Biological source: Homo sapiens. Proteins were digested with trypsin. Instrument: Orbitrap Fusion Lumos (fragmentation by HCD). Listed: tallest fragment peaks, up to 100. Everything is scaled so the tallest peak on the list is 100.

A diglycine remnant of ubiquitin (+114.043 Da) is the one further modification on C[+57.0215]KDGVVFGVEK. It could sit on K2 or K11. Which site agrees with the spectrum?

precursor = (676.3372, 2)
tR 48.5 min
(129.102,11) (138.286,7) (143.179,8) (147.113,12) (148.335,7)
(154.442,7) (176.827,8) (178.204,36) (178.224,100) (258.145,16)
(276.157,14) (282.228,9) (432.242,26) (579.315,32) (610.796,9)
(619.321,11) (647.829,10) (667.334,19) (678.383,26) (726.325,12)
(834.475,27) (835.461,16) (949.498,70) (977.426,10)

K2 carries the modification: C[+57.0215]K[+114.0429]DGVVFGVEK. The modification must be on K2, not on K11, to fit y_5 at 579.315, y_8 at 834.475 and y_9 at 949.498.

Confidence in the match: 99%
Ions assigned: {"y_1": 147.113, "y_2": 276.157, "y_4": 432.242, "y_5": 579.315, "y_6": 678.383, "y_8": 834.475, "y_9": 949.498, "y_1-H2O": 129.102, "y_2-H2O": 258.145, "prec-H2O^2": 667.334}